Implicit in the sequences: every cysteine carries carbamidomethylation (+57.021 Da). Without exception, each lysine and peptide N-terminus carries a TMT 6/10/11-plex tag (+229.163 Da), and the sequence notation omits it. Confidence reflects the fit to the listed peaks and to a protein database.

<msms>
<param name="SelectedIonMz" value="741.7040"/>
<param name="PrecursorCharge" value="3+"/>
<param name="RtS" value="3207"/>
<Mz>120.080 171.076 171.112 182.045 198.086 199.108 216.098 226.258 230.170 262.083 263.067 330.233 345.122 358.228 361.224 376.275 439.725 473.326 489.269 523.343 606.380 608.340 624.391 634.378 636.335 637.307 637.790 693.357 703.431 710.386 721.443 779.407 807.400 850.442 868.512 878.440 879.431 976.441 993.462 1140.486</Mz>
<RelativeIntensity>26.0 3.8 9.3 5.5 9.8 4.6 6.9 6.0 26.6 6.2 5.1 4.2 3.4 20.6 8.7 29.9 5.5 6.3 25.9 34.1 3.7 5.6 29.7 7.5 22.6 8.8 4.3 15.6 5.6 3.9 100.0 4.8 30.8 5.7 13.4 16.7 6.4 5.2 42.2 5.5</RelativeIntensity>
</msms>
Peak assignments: 376.275: y1 +K; 523.343: y2 +F; 624.391: y3 +T; 721.443: y4 +P; 361.224: y4^2; 868.512: y5 +F; 358.228: b1 +Q; 489.269: b2 +M; 636.335: b3 +F; 693.357: b4 +G; 807.400: b5 +N; 878.440: b6 +A; 993.462: b7 +D; 606.380: y3-H2O; 703.431: y4-H2O; 976.441: b7-NH3; 330.233: a1; 608.340: a3; 779.407: a5; 850.442: a6; 171.112: int PT-CO; 198.086: int NT-H2O; 199.108: int PT; 216.098: int NT; 262.083: int M(ox)N; 263.067: int DM(ox); 120.080: Imm-F; 230.170: intact tag
Sequence: QMFGNADM(ox)NTFPTFK, 99%
Modifications: oxidation on M8
Elemental formula: C94[13C]8H153N21[15N]2O28S2
Error: -0.2 ppm
Matched intensity: 89%
Cleavages seen: 12 of 14
Protein match: ATP synthase peripheral stalk subunit F6, mitochondrial (ATP5PF, P18859)
Protein's organism: Homo sapiens
Residues the ladder does not order: M8-T10

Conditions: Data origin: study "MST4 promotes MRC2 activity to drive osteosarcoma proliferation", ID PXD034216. The sample was taken from Homo sapiens. Conditions of this sample: strain: SaOS-2; material: osteosarcoma cells; tmt mix: MST4 overexpression and empty vector control, three replicates each. The sample was digested using trypsin. Recorded with HCD fragmentation (instrument: Orbitrap Fusion).